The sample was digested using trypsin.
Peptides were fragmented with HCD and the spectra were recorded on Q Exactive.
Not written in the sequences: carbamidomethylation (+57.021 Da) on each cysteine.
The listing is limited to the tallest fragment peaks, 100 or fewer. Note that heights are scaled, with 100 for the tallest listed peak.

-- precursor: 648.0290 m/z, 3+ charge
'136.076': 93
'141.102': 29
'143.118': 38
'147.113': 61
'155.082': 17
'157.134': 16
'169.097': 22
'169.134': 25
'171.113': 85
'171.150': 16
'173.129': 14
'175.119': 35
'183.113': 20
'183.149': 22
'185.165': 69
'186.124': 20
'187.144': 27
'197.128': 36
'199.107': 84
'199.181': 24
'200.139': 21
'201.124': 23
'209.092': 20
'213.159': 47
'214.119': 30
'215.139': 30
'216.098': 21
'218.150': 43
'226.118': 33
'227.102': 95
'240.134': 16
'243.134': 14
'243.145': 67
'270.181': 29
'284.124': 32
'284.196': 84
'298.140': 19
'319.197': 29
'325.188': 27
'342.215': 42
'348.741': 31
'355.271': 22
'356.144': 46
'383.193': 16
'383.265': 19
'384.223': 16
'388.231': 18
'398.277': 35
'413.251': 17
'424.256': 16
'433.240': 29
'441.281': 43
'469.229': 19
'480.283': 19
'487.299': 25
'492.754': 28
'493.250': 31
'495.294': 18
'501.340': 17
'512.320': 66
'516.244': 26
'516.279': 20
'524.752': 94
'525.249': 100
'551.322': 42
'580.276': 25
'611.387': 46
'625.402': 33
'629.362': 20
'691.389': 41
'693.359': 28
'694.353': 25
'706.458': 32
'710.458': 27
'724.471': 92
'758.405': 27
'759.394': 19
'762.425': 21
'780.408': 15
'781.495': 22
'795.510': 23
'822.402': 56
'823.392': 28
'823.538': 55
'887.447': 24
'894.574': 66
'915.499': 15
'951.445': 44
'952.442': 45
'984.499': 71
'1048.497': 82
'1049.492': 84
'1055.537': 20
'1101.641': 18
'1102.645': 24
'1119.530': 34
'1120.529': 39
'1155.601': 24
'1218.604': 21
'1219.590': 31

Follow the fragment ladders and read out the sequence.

Neutral precursor mass: 1941.065 Da, from m/z 648.0290 at charge 3+.

Here is the y series, read from the C-terminus and starting from water plus a proton (19.018):
y1 147.113: +128.095 = K
y2 218.150: +71.037 = A
y3 319.197: +101.047 = T
y4 433.240: +114.043 = N
y5 580.276: +147.036 = M(+15.99)
y6 693.359: +113.083 = L/I
y7 822.402: +129.043 = E
y8 951.445: +129.043 = E
y9 1048.497: +97.052 = P
y10 1119.530: +71.033 = A
y11 1218.604: +99.074 = V
Difference between MH+ and the last y ion: 723.47 = unidentified residues

The b series goes from the N-terminus, and its starting value is a proton (1.007):
b2 171.113: +170.106 = perhaps A + V, or G + L/I (order unknown)
b3 284.196: +113.083 = L/I
b4 383.265: +99.069 = V
b6 625.402: +242.137 = perhaps E + L/I, or K + N (order unknown)
b7 724.471: +99.069 = V
b8 823.538: +99.067 = V
b9 894.574: +71.036 = A

Putting the steps together: <170.106>LV<242.137>VVAPEELM[Oxidation]NTAK. This is not a full sequence. Each L may be isoleucine.

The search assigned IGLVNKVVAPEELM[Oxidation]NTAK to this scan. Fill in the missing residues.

- IG: calculated 170.106, observed 170.106
- NK: calculated 242.138, observed 242.137
The peptide's calculated mass is 1941.060 Da.

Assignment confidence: secure, 99%
Interpreted peaks:
ion	m/z
a2	143.118
y1	147.113
b2	171.113
y2-H2O	200.139
y2-NH3	201.124
y2	218.150
int. GLV	270.181
b3	284.196
int. APE	298.140
y3	319.197
int. VNK	342.215
a4	355.271
int. PEE	356.144
b4	383.265
int. GLVN	384.223
int. KVVA	398.277
y4	433.240
int. VNKV	441.281
int. PEEL	469.229
b5-NH3	480.283
y9-CH4SO²⁺	492.754
y9-NH3²⁺	516.244
y5-CH4SO	516.279
y9²⁺	524.752
y9²⁺ 13C	525.249
y5	580.276
b6	625.402
y6-CH4SO	629.362
y6	693.359
b7-H2O	706.458
b7	724.471
y7-CH4SO	758.405
y14²⁺	780.408
y7	822.402
b8	823.538
y8-CH4SO	887.447
b9	894.574
y8	951.445
y8 13C	952.442
y9-CH4SO	984.499
y9	1048.497
y9 13C	1049.492
y10-CH4SO	1055.537
y10	1119.530
y10 13C	1120.529
y11	1218.604